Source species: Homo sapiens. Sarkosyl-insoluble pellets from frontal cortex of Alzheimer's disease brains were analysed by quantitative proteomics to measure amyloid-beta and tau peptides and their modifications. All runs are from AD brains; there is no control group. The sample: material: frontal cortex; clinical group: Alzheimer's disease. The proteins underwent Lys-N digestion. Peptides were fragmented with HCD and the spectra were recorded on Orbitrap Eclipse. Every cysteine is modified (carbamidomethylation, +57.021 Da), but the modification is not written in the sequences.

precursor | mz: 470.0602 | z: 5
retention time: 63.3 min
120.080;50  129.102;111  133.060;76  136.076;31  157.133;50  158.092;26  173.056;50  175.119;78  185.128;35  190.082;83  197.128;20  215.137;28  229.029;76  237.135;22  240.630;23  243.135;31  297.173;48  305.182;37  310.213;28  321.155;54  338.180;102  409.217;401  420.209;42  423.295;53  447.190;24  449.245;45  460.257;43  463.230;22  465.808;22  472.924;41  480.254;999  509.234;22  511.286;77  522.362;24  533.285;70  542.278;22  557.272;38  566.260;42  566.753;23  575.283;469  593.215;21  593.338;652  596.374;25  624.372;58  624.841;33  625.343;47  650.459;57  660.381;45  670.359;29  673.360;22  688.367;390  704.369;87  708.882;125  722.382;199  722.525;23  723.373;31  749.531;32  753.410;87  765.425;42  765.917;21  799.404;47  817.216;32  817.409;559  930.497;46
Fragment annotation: y3 = 305.182, y4 = 420.209, y5 = 533.285, y8++ = 409.217, b11++ = 624.841, b12++ = 673.360, b12+++ = 449.245, b13++ = 708.882, b13+++ = 472.924, b14++ = 765.425, y1-H2O = 129.102, b11++ isotope = 625.343
Proposed peptide: KRLEAELAAHEPAIQGVLDTGK (90%)
PTMs: none
Theoretical neutral mass: 2345.2703 Da
Precursor mass error: -2.4 ppm
Share of listed intensity explained: 16%
Backbone bonds with an ion: 7 of 21
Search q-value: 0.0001
Source protein: Spectrin alpha chain, non-erythrocytic 1 (SPTAN1, Q13813)
Protein positions: 1807-1828
Organism: Homo sapiens
Stretches of unproven order: K1-E11, Q15-V17, T20-K22